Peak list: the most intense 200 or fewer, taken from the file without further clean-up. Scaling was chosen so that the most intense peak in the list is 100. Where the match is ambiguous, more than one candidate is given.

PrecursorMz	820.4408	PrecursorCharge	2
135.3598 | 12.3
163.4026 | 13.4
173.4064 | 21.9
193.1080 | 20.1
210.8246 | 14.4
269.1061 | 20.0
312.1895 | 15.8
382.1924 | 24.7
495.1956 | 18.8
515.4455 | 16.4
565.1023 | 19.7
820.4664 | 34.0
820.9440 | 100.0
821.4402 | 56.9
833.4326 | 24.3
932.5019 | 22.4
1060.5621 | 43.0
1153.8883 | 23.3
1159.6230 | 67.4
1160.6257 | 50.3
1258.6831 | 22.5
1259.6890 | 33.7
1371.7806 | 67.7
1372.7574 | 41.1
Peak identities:
269.1061  b2
382.1924  b3
833.4326  y6
932.5019  y7
1060.5621  y8
1159.6230  y9
1160.6257  y9 M+1
1258.6831  y10
1259.6890  y10 M+1
1371.7806  y11
Candidates:
* HMLVVQVIAQQW[Dioxidation]R (0.80)
Neutral mass: 1638.867 Da

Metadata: Sample from Ferrimicrobium acidiphilum DSM 19497. The proteins underwent trypsin digestion. Precursors were fragmented using HCD; instrument: Orbitrap Fusion.